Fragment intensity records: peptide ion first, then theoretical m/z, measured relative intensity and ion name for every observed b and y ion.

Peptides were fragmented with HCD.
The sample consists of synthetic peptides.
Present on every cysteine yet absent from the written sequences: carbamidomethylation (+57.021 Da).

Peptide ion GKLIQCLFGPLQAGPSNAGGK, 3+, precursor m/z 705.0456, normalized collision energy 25
147.113 12 y1+
186.124 8 b2+
261.156 7 y3+
299.208 5 b3+
315.664 5 y7++
332.193 5 y4+
344.175 7 y8++
379.693 7 y9++
407.236 4 b7++
443.723 11 y10++
509.281 6 b9++
540.350 13 b5+
548.791 36 y12++
557.807 8 b10++
577.302 34 y13++
614.350 21 b11++
630.321 47 y7+
650.836 18 y14++
678.379 31 b12++
687.342 100 y8+
700.381 14 b6+
713.897 25 b13++
742.408 9 b14++
758.379 82 y9+
813.465 13 b7+
886.438 25 y10+
960.534 21 b8+
999.522 11 y11+
1017.555 22 b9+
1153.596 7 y13+
1227.692 17 b11+

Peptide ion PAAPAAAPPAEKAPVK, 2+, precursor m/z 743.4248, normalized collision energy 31
147.113 5 y1+
169.097 34 b2+
240.134 66 b3+
337.187 9 b4+
343.234 11 y3+
408.224 14 b5+
414.271 5 y4+
420.253 1 y8++
468.779 13 y9++
479.261 22 b6+
539.816 3 y11++
542.366 3 y5+
550.298 27 b7+
575.335 2 y12++
623.861 51 y13++
647.351 3 b8+
659.380 15 y14++
671.409 1 y6+
694.898 1 y15++
839.499 9 y8+
936.551 100 y9+
944.484 1 b11+
1007.588 22 y10+
1078.625 12 y11+
1143.616 2 b13+
1149.663 7 y12+
1246.715 30 y13+
1317.753 2 y14+

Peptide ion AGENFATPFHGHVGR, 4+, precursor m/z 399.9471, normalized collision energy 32
129.066 14 b2+
175.119 24 y1+
232.140 14 y2+
234.638 4 y4++
258.108 8 b3+
263.148 7 y5++
302.828 11 y8+++
331.209 17 y3+
331.678 100 y6++
336.510 2 y9+++
372.151 14 b4+
405.212 26 y7++
453.738 61 y8++
468.268 22 y4+
504.262 17 y9++
509.248 8 y14+++
519.220 18 b5+
525.289 96 y5+
539.781 3 y10++
590.257 4 b6+
613.315 4 y11++
662.348 54 y6+
809.417 19 y7+
906.469 10 y8+
1007.517 1 y9+

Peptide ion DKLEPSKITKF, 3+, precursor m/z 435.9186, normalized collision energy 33
166.086 91 y1+
243.632 2 b4++
244.129 37 b2+
254.660 2 y4++
292.158 1 b5++
294.181 40 y2+
318.708 7 y5++
357.213 27 b3+
362.224 3 y6++
395.229 40 y3+
410.750 100 y7++
456.263 2 b8++
475.271 3 y8++
486.256 43 b4+
506.787 2 b9++
508.313 28 y4+
531.813 7 y9++
570.835 5 b10++
583.309 6 b5+
595.861 2 y10++
636.408 12 y5+
670.341 5 b6+
723.440 13 y6+
798.436 4 b7+
820.493 36 y7+
911.520 2 b8+
949.535 2 y8+
1012.567 2 b9+

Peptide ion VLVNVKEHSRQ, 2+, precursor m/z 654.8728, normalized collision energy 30
147.076 22 y1+
213.160 78 b2+
312.228 10 b3+
390.210 15 y3+
426.271 23 b4+
499.262 40 y8++
525.340 18 b5+
527.268 34 y4+
548.797 100 y9++
581.838 22 b10++
605.339 21 y10++
656.311 44 y5+
784.406 72 y6+
883.474 23 y7+
997.517 54 y8+
1096.586 34 y9+

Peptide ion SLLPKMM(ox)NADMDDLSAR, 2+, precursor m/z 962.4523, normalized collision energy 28
175.119 4 y1+
201.123 13 b2+
314.207 2 b3+
333.188 2 y3+
446.272 7 y4+
561.299 6 y5+
670.396 2 b6+
676.326 2 y6+
757.326 2 y13++
805.852 100 y14++
807.367 2 y7+
862.394 13 y15++
931.474 4 b8+
1107.474 5 y10+
1254.509 2 y11+
1385.549 6 y12+
1610.697 4 y14+

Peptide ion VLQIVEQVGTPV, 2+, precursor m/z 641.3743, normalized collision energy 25
118.086 1 y1+
213.160 4 b2+
215.139 100 y2+
316.187 3 y3+
341.218 11 b3+
373.208 2 y4+
454.302 8 b4+
472.277 2 y5+
553.371 8 b5+
600.335 2 y6+
682.413 4 b6+
729.378 3 y7+
810.472 10 b7+
828.446 1 y8+
909.540 12 b8+
966.562 5 b9+
1067.609 9 b10+

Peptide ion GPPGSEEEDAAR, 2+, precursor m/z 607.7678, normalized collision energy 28
155.081 42 b2+
175.119 4 y1+
252.134 5 b3+
309.156 4 b4+
317.193 4 y3+
396.188 5 b5+
432.220 3 y4+
525.230 3 b6+
530.731 25 y10++
561.263 4 y5+
579.257 17 y11++
690.305 7 y6+
819.348 7 y7+
906.380 10 y8+
963.401 16 y9+
1060.454 100 y10+

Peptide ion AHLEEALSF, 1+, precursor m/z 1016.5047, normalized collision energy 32
209.103 100 b2+
253.118 3 y2+
322.187 76 b3+
451.230 34 b4+
580.273 51 b5+
651.310 80 b6+
764.394 20 b7+
851.426 8 b8+
945.468 2 y8+

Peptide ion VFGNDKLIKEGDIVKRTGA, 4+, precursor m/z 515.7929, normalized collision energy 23
247.144 11 b2+
304.166 1 b3+
316.198 1 y6++
372.740 5 y7++
391.891 1 y11+++
404.225 1 y4+
429.586 1 y12+++
430.253 1 y8++
458.764 1 y9++
467.280 1 y13+++
509.979 5 y14+++
523.285 2 y10++
532.320 1 y5+
533.235 1 b5+
548.321 1 y15+++
586.335 2 y16+++
587.333 3 y11++
605.343 100 y17+++
631.389 1 y6+
643.875 1 y12++
654.365 54 y18+++
657.706 1 b18+++
658.846 3 b12++
700.417 1 y13++
715.388 1 b13++
774.414 1 b7+
887.499 1 b8+
916.521 1 y9+

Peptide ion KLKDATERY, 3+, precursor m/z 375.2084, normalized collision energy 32
182.081 7 y1+
242.186 15 b2+
338.182 29 y2+
441.719 22 y7++
467.225 65 y3+
568.273 61 y4+
639.310 43 y5+
754.337 100 y6+
882.432 15 y7+

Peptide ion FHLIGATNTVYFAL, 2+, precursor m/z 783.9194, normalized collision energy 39
132.102 21 y1+
203.139 29 y2+
285.135 84 b2+
350.207 3 y3+
370.708 2 b7++
398.219 100 b3+
427.730 2 b8++
478.253 16 b9++
511.303 25 b4+
513.271 1 y4+
568.324 13 b5+
639.361 37 b6+
740.409 18 b7+
854.452 18 b8+
955.500 25 b9+
1054.568 15 b10+
1217.631 5 b11+